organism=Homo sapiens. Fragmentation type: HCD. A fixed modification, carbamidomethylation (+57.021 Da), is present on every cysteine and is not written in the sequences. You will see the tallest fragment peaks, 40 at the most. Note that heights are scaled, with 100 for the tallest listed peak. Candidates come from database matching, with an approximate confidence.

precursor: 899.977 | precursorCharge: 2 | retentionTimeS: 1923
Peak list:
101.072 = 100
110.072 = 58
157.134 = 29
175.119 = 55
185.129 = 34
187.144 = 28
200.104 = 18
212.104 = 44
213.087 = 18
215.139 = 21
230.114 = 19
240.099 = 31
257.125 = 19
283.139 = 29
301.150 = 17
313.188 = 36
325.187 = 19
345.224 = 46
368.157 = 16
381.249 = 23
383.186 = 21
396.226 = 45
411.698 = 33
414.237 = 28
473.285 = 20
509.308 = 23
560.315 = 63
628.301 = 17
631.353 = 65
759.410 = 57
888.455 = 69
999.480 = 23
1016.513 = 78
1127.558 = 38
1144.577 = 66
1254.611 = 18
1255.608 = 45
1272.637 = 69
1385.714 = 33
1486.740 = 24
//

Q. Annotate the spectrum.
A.
101.072 Q immonium
157.134 a2+
175.119 y1+
185.129 b2+
187.144 internal TL-CO
200.104 internal AQ
212.104 internal QT-H2O
215.139 internal TL
230.114 internal QT
257.125 internal QQ
283.139 internal AQT-H2O
301.150 internal AQT
313.188 b3+
345.224 y3+
396.226 b4-H2O+
414.237 b4+
473.285 y4+
509.308 b5-H2O+
560.315 y5+
628.301 y11-NH3++
631.353 y6+
759.410 y7+
888.455 y8+
999.480 y9-NH3+
1016.513 y9+
1144.577 y10+
1254.611 y11-H2O+
1255.608 y11-NH3+
1272.637 y11+
1385.714 y12+

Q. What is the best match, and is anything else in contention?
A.
* LAQTLQQQEQASQGLR (prob. 99%)

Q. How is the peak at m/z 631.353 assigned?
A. Peak at m/z 631.353, assigned y6+: the last 6 residues (ASQGLR), charge 1+.

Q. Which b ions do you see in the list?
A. b2, b3 and b4.